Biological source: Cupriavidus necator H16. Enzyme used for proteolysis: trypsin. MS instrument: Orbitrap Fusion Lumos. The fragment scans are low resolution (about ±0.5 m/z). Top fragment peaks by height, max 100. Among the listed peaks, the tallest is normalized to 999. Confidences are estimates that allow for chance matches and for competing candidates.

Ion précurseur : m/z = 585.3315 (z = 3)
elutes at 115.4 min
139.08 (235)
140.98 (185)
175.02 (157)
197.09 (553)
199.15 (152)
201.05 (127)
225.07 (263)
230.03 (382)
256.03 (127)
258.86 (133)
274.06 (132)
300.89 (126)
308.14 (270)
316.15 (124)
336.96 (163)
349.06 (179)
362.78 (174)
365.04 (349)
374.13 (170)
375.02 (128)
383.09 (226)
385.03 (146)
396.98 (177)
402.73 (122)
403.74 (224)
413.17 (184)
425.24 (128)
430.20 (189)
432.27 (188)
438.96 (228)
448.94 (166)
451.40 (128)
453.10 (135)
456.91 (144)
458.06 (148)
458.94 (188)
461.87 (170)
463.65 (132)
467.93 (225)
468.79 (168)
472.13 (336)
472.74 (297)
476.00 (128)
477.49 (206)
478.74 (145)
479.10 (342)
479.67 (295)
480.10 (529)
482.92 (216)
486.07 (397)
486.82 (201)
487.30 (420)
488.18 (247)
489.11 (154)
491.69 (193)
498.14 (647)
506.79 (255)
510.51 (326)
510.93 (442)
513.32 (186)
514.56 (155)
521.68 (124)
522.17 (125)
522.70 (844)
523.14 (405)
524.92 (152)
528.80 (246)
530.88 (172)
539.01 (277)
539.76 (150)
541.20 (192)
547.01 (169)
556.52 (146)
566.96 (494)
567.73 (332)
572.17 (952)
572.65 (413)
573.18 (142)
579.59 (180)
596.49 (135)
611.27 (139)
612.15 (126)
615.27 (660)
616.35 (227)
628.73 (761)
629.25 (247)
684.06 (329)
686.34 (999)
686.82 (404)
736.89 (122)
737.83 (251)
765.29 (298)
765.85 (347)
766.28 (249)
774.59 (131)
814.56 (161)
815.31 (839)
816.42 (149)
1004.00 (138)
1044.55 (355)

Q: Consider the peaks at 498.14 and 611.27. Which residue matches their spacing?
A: The interval measures 113.13 and matches leucine or isoleucine (L/I), residue mass 113.08.

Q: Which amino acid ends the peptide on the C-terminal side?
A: R = arginine.

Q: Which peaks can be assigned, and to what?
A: y1 175.02, a2 197.09, b2 225.07, y3 374.13, b4 383.09, y9 2+ 472.13, b5-H2O 480.10, y4 487.30, b5 498.14, y15 3+ 510.93, y10 2+ 522.70, y11 2+ 572.17, b6 611.27, y6 615.27, y6 isotope 616.35, y12 2+ 628.73, y13 2+ 686.34, y14 2+ 736.89, y15 2+ 765.85, y8 815.31, y8 isotope 816.42, y10 1044.55

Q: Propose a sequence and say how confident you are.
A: [-17.0265]-QIGTDLVTKAEGAIAKR
Reliability: 99%

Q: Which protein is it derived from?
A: DctP family TRAP transporter solute-binding subunit (H16_A1328, Q0KC03), residues 326 to 342.

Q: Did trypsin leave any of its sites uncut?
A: Cleavage was missed after K9 and K16, for a total of 2.

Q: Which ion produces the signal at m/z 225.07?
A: Peak at m/z 225.07, assigned b2: the first 2 residues (QI), charge 1+.